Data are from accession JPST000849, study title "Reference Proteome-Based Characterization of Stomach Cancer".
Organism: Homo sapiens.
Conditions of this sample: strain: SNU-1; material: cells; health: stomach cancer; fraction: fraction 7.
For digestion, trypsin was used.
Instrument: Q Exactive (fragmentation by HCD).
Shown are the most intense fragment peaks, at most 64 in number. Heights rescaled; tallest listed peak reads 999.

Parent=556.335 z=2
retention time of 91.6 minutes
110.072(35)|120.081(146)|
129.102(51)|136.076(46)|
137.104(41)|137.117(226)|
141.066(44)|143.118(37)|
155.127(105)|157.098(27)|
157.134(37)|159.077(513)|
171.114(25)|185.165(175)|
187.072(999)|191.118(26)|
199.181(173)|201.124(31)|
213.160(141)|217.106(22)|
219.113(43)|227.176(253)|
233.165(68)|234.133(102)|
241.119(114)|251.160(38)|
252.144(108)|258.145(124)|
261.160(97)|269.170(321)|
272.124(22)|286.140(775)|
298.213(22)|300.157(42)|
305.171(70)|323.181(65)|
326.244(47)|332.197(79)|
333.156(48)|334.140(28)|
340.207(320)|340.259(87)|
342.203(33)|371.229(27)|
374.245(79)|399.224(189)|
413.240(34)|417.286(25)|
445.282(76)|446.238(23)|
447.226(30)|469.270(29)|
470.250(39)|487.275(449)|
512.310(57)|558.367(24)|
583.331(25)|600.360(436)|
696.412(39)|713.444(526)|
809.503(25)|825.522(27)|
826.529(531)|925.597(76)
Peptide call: DAVLLLFANK[Label:13C(6)15N(2)]
Confidence: high, 99%
Runners-up: none found
Elemental formula: C46[13C]6H86N10[15N]2O14
Calculated mass: 1110.6528 Da
Explained intensity: 89%
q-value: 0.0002
Protein match: ADP-ribosylation factor 4 (ARF4, P18085)
Species: Homo sapiens
Stretches of unproven order: D1-A2
Labelled peaks: 120.081: immonium F; 137.117: y1-H2O+; 143.118: AV-CO internal; 155.127: y1+; 159.077: a2+; 171.114: AV internal; 185.165: VL-CO internal; 187.072: b2+; 191.118: FA-CO internal; 199.181: LL-CO internal; 213.160: VL internal; 219.113: FA internal; 227.176: LL internal; 233.165: LF-CO internal; 251.160: y2-H2O+; 252.144: y2-NH3+; 258.145: a3+; 261.160: LF internal; 269.170: y2+; 286.140: b3+; 323.181: y3-NH3+; 326.244: VLL internal; 332.197: LFA internal; 333.156: FAN internal; 340.207: y3+; 340.259: LLL internal; 371.229: a4+; 374.245: LLF internal; 399.224: b4+; 445.282: LLFA internal; 446.238: LFAN internal; 470.250: y4-NH3+; 487.275: y4+; 512.310: b5+; 583.331: y5-NH3+; 600.360: y5+; 696.412: y6-NH3+; 713.444: y6+; 809.503: y7-NH3+; 826.529: y7+; 925.597: y8+